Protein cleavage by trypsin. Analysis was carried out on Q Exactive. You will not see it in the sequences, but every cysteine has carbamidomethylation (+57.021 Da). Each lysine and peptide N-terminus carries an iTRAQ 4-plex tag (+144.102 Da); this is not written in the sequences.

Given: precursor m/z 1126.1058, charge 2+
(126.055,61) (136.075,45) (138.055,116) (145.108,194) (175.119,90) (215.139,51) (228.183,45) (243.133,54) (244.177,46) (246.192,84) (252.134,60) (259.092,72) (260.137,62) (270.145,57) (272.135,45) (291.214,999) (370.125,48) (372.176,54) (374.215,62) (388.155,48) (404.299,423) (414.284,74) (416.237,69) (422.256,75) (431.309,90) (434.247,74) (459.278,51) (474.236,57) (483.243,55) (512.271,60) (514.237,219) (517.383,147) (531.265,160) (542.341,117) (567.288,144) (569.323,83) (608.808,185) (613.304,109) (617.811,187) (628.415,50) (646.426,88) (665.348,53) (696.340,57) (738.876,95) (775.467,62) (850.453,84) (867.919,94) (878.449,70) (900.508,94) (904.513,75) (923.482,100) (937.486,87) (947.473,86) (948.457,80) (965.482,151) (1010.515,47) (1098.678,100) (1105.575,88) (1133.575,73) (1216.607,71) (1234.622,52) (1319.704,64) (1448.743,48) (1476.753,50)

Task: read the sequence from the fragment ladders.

Charge 2+ and m/z 1126.1058 put the neutral mass of the precursor at 2250.197 Da.

With water plus a proton (19.018) as the starting point, the y ladder from the C-terminus reads:
y1 291.214: +272.196 = K(+144.10)
y2 404.299: +113.085 = L/I
y3 517.383: +113.084 = L/I
y4 646.426: +129.043 = E
y5 775.467: +129.041 = E
y6 904.513: +129.046 = E
Delta mass, final y ion to intact peptide (MH+): 1346.69 = a stretch that the mass alone does not identify

b-ion series, N-terminus onward, starting at 1.007 (a proton):
b1 260.137: +259.130 = D with the terminal +144.10
b2 416.237: +156.100 = R
b3 531.265: +115.028 = D
b ion 878.449: +347.184 = a stretch that the mass alone does not identify
b ion 965.482: +87.033 = S
b ion 1133.575: +168.093 = maybe A + P; order not shown
b ion 1234.622: +101.047 = T
b ion 1476.753: +242.131 = maybe E + L/I; order not shown

Between the cleavages of b 1234.622 and y 904.513, by the precursor mass: 113.08 = L/I

That gives DRD{347.184}S{168.093}TLEEELLK; these steps do not settle the rest. Each L may be isoleucine.

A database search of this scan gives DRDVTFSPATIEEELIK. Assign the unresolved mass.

Gap 347.184 -> VTF (347.185)
Gap 168.093 -> PA (168.090)
The peptide's calculated mass is 2250.199 Da.

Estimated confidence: confident, 99%
Explained peaks: 145.108: intact tag, 215.139: int. TI, 243.133: int. IE, 252.134: int. PAT-H2O, 259.092: int. EE, 260.137: b1, 270.145: int. PAT, 272.135: int. RD, 291.214: y1, 372.176: int. IEE, 404.299: y2, 416.237: b2, 512.271: int. PATIE, 514.237: b3-NH3, 517.383: y3, 531.265: b3, 567.288: b9++, 608.808: b10-H2O++, 613.304: b4-NH3, 617.811: b10++, 628.415: y4-H2O, 646.426: y4, 665.348: b11-H2O++, 738.876: b12++, 775.467: y5, 850.453: a6, 867.919: b14++, 878.449: b6, 904.513: y6, 937.486: a7, 947.473: b7-H2O, 948.457: b7-NH3, 965.482: b7, 1105.575: a9, 1133.575: b9, 1216.607: b10-H2O, 1234.622: b10, 1448.743: a12, 1476.753: b12